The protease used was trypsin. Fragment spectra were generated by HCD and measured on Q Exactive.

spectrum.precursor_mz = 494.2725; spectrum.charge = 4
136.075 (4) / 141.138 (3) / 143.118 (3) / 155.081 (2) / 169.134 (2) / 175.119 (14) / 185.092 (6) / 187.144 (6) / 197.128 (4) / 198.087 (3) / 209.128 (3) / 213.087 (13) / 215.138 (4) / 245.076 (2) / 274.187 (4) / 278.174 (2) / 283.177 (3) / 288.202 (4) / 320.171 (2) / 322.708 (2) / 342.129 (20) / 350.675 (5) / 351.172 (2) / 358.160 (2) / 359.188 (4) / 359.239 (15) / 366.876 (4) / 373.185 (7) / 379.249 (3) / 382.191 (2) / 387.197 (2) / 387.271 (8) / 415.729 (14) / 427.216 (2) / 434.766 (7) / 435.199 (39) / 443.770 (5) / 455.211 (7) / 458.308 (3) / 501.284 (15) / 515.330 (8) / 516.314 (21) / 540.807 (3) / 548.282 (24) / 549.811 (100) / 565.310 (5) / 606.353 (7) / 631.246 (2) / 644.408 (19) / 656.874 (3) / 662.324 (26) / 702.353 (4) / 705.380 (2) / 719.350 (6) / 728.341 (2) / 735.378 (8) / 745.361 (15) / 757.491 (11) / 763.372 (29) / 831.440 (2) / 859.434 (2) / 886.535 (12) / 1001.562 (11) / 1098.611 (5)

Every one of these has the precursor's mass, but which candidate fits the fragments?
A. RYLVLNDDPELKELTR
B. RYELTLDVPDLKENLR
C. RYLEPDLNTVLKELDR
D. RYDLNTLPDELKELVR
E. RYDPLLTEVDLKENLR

Answer: D
Matching b and y ions: 2 for A, 3 for B, 2 for C, 23 for D and 4 for E.

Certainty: 99%
Interpreted peaks: imm. Y (136.08), y1 (175.12), internal PD-28 (185.09), internal TL-28 (187.14), internal TL-18 (197.13), internal PD (213.09), internal TL (215.14), internal DE (245.08), y2 (274.19), b2 (320.17), y5^2 (322.71), internal PDE (342.13), internal DEL (358.16), y9^3 (366.88), b6-18^2 (373.19), y6^2 (379.25), b6^2 (382.19), y3 (387.27), internal TLPD (427.22), y7-18^2 (434.77), b3 (435.20), y7^2 (443.77), internal LPDE (455.21), y8^2 (501.28), y4 (516.31), y9-18^2 (540.81), b4 (548.28), y9^2 (549.81), y10^2 (606.35), y5 (644.41), y11^2 (656.87), b5 (662.32), y12-17^2 (705.38), a6 (735.38), b6-18 (745.36), y6 (757.49), b6 (763.37), b7-17 (859.43), y7 (886.54), y8 (1001.56), y9 (1098.61)